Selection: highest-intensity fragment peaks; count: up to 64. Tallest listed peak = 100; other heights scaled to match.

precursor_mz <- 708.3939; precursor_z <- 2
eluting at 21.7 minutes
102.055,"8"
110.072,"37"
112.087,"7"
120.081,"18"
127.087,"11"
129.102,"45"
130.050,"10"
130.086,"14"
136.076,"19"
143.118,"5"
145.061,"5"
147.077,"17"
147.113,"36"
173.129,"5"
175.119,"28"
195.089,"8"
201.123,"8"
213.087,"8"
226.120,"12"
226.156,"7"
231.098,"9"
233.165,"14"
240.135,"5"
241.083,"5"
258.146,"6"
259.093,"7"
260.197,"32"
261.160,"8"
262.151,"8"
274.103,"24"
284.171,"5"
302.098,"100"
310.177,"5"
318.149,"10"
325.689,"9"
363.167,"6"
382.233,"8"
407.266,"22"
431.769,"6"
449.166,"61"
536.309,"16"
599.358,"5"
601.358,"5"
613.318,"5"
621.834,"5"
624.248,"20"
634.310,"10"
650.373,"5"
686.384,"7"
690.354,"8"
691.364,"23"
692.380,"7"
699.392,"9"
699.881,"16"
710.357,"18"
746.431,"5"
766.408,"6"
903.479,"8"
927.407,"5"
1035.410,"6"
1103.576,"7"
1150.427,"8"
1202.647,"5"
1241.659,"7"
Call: (+57.02)-RVTVHLVYSER, weak
Ion assignments: immonium H 110.072, y1+ 175.119, immonium Y 136.076, p-NH3++ 699.881, b5++ 325.689, p-H2O++ 699.392, immonium E 102.055, b6++ 382.233, y7+ 903.479, y9+ 1103.576, immonium R-NH3 112.087, b10+ 1241.659, y6+ 766.408, b7++ 431.769, b5+ 650.373, b6-NH3+ 746.431, y10+ 1202.647

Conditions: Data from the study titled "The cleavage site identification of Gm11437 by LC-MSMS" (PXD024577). Species: Mus musculus. Sample conditions: strain: Sf9 cells; material: purified protein from culture medium (gel band); genotype: expression of mouse Gm11437-FLAG-His; extract: in-gel digestion. The proteins underwent trypsin digestion. The instrument in this experiment was Q Exactive.